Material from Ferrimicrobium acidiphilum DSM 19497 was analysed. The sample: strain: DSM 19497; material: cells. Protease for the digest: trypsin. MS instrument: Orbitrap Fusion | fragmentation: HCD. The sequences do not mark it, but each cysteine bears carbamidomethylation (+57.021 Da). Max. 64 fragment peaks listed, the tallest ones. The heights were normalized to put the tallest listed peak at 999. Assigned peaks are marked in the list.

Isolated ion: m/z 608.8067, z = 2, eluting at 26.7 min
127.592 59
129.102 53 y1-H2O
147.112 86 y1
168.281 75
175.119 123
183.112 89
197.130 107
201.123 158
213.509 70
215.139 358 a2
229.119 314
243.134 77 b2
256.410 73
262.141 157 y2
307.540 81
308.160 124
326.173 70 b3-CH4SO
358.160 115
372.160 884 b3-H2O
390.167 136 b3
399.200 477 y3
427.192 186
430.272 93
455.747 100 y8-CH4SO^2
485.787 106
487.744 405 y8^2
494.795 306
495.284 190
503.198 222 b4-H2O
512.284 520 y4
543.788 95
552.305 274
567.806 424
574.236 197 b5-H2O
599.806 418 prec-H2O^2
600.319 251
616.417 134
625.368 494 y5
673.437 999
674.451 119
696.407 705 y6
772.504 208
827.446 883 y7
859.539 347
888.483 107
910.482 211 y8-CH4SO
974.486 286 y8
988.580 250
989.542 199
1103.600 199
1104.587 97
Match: ELM[+15.9949]MAILHDK [0.99]
Monoisotopic mass: 1215.5992 Da | Matched intensity: 53% | Bond coverage: 8 of 9 | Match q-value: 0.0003 | Protein match: Glutathione-independent formaldehyde dehydrogenase (fdhA, A0A0D8FW21) | Residues: 354-363
Probably mixed in: LNESVGSILKR, 2+, precursor 608.36. Ions: y1 at 175.119, y5 at 616.417, y6 at 673.437, y7 at 772.504, y8 at 859.539, y9 at 988.580